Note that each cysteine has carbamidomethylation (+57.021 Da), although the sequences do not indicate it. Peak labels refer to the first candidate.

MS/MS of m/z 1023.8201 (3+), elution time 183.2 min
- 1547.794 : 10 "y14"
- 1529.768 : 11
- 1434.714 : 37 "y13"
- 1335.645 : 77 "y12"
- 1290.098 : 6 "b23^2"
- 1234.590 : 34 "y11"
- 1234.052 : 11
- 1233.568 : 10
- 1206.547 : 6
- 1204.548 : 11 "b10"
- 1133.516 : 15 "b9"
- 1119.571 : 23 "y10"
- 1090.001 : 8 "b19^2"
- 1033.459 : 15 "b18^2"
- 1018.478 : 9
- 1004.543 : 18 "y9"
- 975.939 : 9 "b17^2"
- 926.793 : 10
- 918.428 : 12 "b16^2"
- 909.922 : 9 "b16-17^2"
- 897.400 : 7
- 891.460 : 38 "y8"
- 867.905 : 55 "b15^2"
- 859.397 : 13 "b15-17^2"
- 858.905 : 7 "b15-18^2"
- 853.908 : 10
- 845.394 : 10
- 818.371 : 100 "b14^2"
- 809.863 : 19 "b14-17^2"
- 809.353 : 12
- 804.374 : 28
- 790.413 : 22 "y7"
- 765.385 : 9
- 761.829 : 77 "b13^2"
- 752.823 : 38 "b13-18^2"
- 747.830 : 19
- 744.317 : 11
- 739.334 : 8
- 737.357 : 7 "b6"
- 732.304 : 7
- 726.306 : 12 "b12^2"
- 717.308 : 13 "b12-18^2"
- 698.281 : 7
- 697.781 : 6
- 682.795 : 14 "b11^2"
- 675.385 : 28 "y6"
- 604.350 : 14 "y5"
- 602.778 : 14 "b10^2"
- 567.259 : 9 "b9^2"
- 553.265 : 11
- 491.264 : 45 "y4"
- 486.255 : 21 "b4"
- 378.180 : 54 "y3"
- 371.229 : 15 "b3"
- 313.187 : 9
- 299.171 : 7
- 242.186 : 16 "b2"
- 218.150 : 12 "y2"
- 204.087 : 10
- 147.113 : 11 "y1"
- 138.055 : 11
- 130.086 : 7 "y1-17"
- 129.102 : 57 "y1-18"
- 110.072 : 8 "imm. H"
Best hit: LKEN(+0.98)NHCHVACSALVTDDLTDAIICAK, probability 85%; else LKENN(+0.98)HCHVACSALVTDDLTDAIICAK, probability 15%
The peaks do not settle the modification site.
Formula: C127H209N37O45S3
Calculated mass: 3068.4365 Da
Bond coverage: 22 of 26
From protein: Lysozyme-like protein 2 (LYZL2, Q7Z4W2)
Protein positions: 88-114
Measured neutral mass: 3068.438 Da

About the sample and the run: organism=Homo sapiens. Sample details: material: ejaculated spermatozoa. Proteins were subjected to digestion with trypsin. These are HCD spectra.